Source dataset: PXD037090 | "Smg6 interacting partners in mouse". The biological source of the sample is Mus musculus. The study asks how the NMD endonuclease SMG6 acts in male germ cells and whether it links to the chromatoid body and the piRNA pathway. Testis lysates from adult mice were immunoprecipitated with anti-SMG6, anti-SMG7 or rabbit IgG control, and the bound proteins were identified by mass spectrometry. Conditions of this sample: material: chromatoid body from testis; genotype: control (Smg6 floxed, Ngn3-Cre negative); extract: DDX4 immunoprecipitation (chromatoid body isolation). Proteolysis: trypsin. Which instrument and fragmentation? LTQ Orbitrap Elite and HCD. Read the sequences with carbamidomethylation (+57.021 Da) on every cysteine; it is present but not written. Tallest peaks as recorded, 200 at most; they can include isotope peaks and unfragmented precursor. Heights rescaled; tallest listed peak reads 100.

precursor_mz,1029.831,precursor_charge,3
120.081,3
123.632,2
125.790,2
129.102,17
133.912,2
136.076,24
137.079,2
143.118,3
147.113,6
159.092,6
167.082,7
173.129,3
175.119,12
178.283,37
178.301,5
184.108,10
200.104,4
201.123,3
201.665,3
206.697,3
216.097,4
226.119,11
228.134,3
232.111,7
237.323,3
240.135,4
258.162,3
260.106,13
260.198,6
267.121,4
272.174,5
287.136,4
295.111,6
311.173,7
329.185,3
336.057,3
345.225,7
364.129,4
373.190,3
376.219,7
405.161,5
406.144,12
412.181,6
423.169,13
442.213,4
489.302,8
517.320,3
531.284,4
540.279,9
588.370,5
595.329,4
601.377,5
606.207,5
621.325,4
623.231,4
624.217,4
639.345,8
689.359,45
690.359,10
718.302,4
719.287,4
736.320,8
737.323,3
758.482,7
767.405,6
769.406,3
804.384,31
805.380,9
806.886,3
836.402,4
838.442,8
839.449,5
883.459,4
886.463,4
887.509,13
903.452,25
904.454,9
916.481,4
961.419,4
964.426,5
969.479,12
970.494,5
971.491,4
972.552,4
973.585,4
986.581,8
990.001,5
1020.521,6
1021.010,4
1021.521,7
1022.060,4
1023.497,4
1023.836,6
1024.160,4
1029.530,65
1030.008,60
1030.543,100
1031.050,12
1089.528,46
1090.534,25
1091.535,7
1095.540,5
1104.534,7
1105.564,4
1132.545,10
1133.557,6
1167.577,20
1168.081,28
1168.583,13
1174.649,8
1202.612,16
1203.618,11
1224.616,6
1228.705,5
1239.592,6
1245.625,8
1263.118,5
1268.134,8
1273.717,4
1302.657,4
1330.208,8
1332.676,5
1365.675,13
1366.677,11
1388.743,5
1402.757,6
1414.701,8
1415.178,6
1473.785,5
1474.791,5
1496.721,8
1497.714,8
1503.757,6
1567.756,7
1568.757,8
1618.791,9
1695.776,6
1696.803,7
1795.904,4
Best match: QMYMSLPQGEKVQAMYIWVDGTGEGLR
Chance of being right: 99%
PTMs: none; Chemical formula: C136H211N35O41S3; Bond coverage: 14 of 26; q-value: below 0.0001; From protein: Glutamine synthetase (Glul, P15105); Location: 15-41; Taxon: Mus musculus; Precursor neutral mass: 3086.471 Da; Residues the ladder does not order: Q1-M2, M4-L6, P7-Q13, G21-T22, G23-E24, G25-L26
Peak labels:
175.119,y1
345.225,y3
531.284,y5
689.359,y7
804.384,y8
903.452,y9
1089.528,y10
1202.612,y11
1365.675,y12
1496.721,y13
1567.756,y14
1167.577,y21^2
1414.701,y25^2
260.106,b2
423.169,b3
405.161,b3-H2O
406.144,b3-NH3
623.231,b5-H2O
624.217,b5-NH3
736.320,b6-H2O
961.419,b8-H2O
232.111,a2
173.129,SL-CO internal
200.104,QA internal
201.123,SL internal
216.097,GTG internal
226.119,PQ internal
295.111,MY internal
412.181,PQGE internal
540.279,PQGEK internal
639.345,PQGEKV internal
136.076,imm(Y)
159.092,imm(W)
137.079,imm(Y) isotope
690.359,y7 isotope
737.323,b6-H2O isotope
805.380,y8 isotope
904.454,y9 isotope
1090.534,y10 isotope
1091.535,y10 2nd isotope
1168.081,y21^2 isotope
1168.583,y21^2 2nd isotope
1203.618,y11 isotope
1366.677,y12 isotope
1497.714,y13 isotope
1568.757,y14 isotope
Apparently also in the isolation window: LGGTIDDCELVEGLVLTQK (2+), giving y1 147.113, b3 228.134, y3 376.219, y4 489.302, y5 588.370, y7 758.482, y9 986.581, y12 1388.743, y14 1618.791